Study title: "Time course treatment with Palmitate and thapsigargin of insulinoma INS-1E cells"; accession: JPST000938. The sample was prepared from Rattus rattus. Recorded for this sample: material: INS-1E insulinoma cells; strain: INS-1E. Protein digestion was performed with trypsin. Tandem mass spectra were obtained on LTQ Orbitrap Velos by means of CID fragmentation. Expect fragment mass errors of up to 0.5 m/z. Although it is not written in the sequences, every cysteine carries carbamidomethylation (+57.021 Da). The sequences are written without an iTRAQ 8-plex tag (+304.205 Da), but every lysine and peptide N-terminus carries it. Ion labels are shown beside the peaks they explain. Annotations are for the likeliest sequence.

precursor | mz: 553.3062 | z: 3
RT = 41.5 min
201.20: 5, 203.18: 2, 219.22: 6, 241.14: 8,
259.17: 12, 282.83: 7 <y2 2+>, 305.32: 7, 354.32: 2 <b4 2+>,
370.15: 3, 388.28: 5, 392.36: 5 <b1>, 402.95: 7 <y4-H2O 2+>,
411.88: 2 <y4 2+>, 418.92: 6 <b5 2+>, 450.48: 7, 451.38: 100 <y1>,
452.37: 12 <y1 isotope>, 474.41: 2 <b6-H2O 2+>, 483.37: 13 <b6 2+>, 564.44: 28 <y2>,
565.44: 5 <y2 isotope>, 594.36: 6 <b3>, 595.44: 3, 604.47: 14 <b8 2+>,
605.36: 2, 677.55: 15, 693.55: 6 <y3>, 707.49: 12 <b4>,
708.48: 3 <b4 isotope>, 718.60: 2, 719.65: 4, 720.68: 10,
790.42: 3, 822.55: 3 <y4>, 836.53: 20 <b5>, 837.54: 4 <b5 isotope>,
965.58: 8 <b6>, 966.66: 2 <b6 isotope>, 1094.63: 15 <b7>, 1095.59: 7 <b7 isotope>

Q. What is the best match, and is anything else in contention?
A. SSDLEEELK (confident)

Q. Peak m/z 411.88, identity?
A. Identity of m/z 411.88: y4 2+ - the last 4 residues (EELK), charge 2+.

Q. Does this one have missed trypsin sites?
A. No.

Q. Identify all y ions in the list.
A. y1, y2, y3 and y4.

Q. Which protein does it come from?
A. Tropomyosin alpha-4 chain (Tpm4, P09495, Rattus norvegicus), residues 154 to 162.